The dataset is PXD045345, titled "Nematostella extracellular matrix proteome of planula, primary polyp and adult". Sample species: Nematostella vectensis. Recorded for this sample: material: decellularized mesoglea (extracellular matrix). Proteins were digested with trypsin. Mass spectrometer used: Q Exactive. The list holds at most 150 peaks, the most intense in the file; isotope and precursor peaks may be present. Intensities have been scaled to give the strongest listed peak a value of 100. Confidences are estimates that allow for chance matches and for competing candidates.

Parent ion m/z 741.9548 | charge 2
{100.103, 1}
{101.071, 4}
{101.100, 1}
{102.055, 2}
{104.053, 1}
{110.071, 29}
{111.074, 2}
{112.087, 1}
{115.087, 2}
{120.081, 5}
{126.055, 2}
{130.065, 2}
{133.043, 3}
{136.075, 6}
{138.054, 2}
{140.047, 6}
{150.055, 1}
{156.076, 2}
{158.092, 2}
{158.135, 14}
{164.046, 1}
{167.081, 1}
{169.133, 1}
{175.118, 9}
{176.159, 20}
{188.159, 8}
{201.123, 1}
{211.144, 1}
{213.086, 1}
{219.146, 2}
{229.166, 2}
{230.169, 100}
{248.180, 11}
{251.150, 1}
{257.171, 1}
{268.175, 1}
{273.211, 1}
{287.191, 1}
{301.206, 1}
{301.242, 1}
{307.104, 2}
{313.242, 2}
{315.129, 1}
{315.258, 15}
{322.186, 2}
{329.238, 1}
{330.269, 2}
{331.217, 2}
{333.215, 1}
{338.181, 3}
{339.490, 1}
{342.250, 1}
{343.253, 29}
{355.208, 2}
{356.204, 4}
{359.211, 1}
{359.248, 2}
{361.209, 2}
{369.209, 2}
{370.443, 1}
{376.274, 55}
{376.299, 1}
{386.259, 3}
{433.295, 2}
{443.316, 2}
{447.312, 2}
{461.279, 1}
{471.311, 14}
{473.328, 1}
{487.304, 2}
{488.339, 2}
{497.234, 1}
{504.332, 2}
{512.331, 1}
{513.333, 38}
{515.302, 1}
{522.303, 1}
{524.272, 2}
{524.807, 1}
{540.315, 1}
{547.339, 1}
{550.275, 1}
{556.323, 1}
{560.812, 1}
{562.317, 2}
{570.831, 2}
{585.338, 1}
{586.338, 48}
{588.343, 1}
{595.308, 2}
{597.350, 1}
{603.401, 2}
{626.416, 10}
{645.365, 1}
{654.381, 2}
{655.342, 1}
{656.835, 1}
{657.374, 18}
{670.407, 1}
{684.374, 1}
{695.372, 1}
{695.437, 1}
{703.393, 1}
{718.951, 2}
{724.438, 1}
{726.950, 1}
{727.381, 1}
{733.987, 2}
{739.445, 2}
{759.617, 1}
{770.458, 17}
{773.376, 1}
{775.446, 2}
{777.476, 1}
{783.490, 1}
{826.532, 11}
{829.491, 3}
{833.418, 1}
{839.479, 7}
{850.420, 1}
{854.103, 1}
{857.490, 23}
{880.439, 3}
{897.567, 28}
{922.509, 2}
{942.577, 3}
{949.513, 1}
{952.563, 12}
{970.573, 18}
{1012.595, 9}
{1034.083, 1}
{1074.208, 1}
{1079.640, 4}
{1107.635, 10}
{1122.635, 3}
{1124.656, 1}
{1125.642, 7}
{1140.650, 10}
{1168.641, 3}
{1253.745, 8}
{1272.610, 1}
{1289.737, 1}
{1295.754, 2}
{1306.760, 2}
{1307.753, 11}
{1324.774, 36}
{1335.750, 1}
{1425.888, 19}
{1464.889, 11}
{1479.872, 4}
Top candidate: (+229.16)-LQDALSLHK(+229.16)
Posterior probability: 99%
Other candidates: n/a
Monoisotopic mass: 1481.8972 Da
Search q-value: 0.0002
Taxon: Nematostella vectensis
Measured neutral mass: 1481.895 Da
Order taken from the database: none
Assignments: [(101.071, "Imm-Q"), (110.071, "Imm-H"), (111.074, "Imm-H 13C"), (201.123, "internal LS"), (230.169, "cleaved tag"), (251.150, "internal LH"), (315.129, "internal QDA"), (315.258, "a1"), (338.181, "internal SLH"), (343.253, "b1"), (359.248, "y1-NH3"), (376.274, "y1"), (443.316, "a2"), (471.311, "b2"), (513.333, "y2"), (562.317, "y8-NH3^2+"), (570.831, "y8^2+"), (586.338, "b3"), (626.416, "y3"), (657.374, "b4"), (695.437, "y4-H2O"), (770.458, "b5"), (826.532, "y5"), (829.491, "a6"), (839.479, "b6-H2O"), (857.490, "b6"), (897.567, "y6"), (942.577, "a7"), (952.563, "b7-H2O"), (970.573, "b7"), (1012.595, "y7"), (1079.640, "a8"), (1107.635, "b8"), (1122.635, "y8-H2O"), (1140.650, "y8")]